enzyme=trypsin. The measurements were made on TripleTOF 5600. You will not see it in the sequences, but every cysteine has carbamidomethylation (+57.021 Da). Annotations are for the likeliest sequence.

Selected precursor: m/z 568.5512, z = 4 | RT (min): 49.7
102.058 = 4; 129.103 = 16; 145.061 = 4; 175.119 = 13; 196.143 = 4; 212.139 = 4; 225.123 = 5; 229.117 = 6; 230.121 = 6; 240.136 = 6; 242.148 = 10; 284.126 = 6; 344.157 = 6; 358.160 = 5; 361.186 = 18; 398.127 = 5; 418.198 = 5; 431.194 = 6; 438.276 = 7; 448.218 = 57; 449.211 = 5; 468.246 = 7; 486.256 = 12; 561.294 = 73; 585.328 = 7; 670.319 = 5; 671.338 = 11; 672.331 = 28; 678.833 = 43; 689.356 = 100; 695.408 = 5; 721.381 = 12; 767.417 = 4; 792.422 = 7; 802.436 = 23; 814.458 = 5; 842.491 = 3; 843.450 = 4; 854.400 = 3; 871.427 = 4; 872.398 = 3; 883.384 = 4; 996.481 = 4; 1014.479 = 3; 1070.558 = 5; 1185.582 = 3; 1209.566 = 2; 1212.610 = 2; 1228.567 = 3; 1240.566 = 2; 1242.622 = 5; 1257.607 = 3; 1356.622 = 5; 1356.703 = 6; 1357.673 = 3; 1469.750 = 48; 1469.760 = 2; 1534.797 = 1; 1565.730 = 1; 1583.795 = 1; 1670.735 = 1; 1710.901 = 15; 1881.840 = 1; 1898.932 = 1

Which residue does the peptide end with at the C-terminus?
R, arginine.

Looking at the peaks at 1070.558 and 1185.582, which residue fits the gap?
The spacing of 115.024 matches aspartate (D), whose residue mass is 115.027.

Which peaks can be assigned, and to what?
y(1)+ 175.119
y(3)+ 361.186
y(4)+ 448.218
y(5)+ 561.294
y(6)+ 689.356
y(7)+ 802.436
b(4)+ 486.256
b(9)+ 1070.558
b(10)+ 1185.582
b(11)+ 1242.622
b(12)++ 678.833
b(13)+ 1469.750
b(15)+ 1710.901
y(3)-NH3+ 344.157
y(4)-NH3+ 431.194
y(6)-H2O+ 671.338
y(6)-NH3+ 672.331
b(2)-H2O+ 240.136
b(4)-H2O+ 468.246
b(6)-H2O+ 695.408
b(12)-NH3++ 670.319
internal SG 145.061
internal EV 229.117
internal EEV 358.160

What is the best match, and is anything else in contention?
KEEVKVEVEDGNILQISGER
Confidence in the match: 99%

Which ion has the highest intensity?
mz=689.356; ion=y(6)+; description=the last 6 residues (QISGER), charge 1+

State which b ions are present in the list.
b4, b9, b10, b11, b12, b13 and b15.

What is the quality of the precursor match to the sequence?
m/z calculated: 568.5511. Resulting error: +0.1 ppm.